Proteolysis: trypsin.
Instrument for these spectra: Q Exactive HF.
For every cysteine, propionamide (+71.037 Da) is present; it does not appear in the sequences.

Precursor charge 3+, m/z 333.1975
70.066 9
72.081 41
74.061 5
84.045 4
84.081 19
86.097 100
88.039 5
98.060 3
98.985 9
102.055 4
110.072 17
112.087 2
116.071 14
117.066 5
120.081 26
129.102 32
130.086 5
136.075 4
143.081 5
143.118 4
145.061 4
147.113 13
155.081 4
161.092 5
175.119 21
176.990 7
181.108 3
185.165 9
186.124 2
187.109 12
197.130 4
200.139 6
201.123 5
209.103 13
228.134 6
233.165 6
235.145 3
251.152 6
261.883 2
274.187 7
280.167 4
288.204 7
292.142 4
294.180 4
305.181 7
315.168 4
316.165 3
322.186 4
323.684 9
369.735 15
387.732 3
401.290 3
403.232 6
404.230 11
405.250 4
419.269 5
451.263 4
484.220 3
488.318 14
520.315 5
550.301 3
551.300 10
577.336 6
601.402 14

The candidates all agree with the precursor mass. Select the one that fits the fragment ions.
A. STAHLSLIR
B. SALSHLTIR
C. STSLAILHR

The answer is STAHLSLIR, option A.

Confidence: very high
Peak annotations:
imm. T	74.061
imm. L/I	86.097
imm. H	110.072
imm. R-NH3	112.087
a2	161.092
y1	175.119
y2	288.204
int. AHL	322.186
y6 2+	369.735
y3	401.290
b8-H2O 2+	403.232
y7 2+	405.250
int. HLSL	451.263
y4	488.318
y5	601.402